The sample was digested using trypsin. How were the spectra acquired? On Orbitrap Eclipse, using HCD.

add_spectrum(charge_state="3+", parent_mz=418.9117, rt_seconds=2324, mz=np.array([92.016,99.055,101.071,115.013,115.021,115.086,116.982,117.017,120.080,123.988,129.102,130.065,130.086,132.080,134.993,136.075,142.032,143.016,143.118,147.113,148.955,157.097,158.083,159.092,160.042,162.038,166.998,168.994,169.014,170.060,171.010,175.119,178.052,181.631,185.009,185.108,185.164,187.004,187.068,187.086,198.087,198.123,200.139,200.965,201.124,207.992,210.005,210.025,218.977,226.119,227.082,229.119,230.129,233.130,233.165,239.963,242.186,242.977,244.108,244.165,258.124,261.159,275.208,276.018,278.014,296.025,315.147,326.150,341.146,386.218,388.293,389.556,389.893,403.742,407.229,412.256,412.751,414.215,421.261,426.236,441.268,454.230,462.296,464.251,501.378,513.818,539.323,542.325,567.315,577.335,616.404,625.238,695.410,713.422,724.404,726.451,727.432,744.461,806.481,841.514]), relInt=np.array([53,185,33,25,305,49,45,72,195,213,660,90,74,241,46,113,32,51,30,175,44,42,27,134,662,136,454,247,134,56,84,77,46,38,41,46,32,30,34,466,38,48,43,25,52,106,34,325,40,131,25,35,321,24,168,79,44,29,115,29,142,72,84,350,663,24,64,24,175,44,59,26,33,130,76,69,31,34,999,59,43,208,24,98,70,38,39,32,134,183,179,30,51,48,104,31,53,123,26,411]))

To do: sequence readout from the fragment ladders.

Precursor m/z = 418.9117, charge = 3+, neutral mass = 1253.713 Da.

y ladder from the C-terminus, baseline water + proton = 19.018:
y1 147.113: +128.095 = K
y2 275.208: +128.095 = K
y3 388.293: +113.085 = L/I
y4 501.378: +113.085 = L/I
y5 616.404: +115.026 = D
y6 744.461: +128.057 = Q
y7 841.514: +97.053 = P
The gap from the last y ion to the whole peptide (MH+) is 413.21, which corresponds to unidentified residues

b series | from N-terminus | start H+ (1.007):
b2 258.124: +257.117 = a gap that may be A + W, or E + Q (this step gives no order)
b3 315.147: +57.023 = G
b4 414.215: +99.068 = V

That gives [257.117 Da]GVPQDLLKK; these steps do not settle the rest. Each L may be isoleucine.

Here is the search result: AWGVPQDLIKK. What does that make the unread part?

The gap of 257.117 is AW, calculated 257.116.
The peptide's calculated mass is 1253.713 Da.

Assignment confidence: 0.99
Peaks accounted for:
| m/z | ion |
|---|---|
| 101.071 | imm Q |
| 129.102 | y1-H2O+ |
| 130.086 | y1-NH3+ |
| 147.113 | y1+ |
| 159.092 | imm W |
| 230.129 | a2+ |
| 258.124 | b2+ |
| 275.208 | y2+ |
| 315.147 | b3+ |
| 341.146 | internal-PQD |
| 386.218 | a4+ |
| 388.293 | y3+ |
| 412.256 | y7-H2O++ |
| 412.751 | y7-NH3++ |
| 414.215 | b4+ |
| 421.261 | y7++ |
| 454.230 | internal-PQDL |
| 501.378 | y4+ |
| 567.315 | internal-PQDLI |
| 616.404 | y5+ |
| 695.410 | internal-PQDLIK |
| 726.451 | y6-H2O+ |
| 727.432 | y6-NH3+ |
| 744.461 | y6+ |
| 841.514 | y7+ |